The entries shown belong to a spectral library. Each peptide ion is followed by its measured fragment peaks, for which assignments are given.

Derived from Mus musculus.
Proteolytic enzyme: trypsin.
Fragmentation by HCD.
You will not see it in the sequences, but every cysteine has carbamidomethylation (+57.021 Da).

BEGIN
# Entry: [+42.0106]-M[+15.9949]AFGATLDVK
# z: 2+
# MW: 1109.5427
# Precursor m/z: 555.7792
mz;I(rel);Ion
921.509;10.68;y9
850.467;34.11;y8
808.498;10.00;
807.507;39.53;
703.398;47.92;y7
694.422;56.54;
646.373;7.88;y6
581.339;29.74;
575.337;9.99;y5
512.319;100.00;
494.308;18.75;
485.286;18.58;
426.270;8.80;
417.212;17.98;
381.224;74.32;
380.163;8.55;a3
374.209;12.73;
363.214;13.17;
361.209;11.36;y3
325.723;9.27;
304.129;79.54;
303.171;9.50;
284.683;23.52;
284.185;11.96;
276.134;89.50;int(AFG)
275.174;9.66;
261.089;17.83;b2
260.197;8.14;
259.107;7.90;
255.145;20.54;
246.181;33.01;y2
245.149;8.24;
243.080;38.40;b2-H2O
235.117;18.95;
233.094;9.04;a2
216.122;8.01;
215.085;27.03;
202.107;56.49;
199.179;7.68;
197.127;10.30;
197.092;19.48;b2-CH4SO
185.165;9.34;
184.133;9.25;
175.119;24.77;
169.133;9.83;
169.097;9.52;
151.087;49.29;
147.113;40.89;y1
145.049;7.47;
143.118;11.32;
143.094;15.22;
136.076;91.21;
130.086;15.94;y1-NH3
129.102;36.74;y1-H2O
126.055;20.03;
123.117;42.33;
120.081;47.90;immonium F
110.071;21.47;
102.055;8.29;
98.060;12.87;
86.097;86.96;immonium L/I
84.081;24.78;immonium K-NH3
84.045;13.02;
81.070;9.39;
END
Match probability: 0.90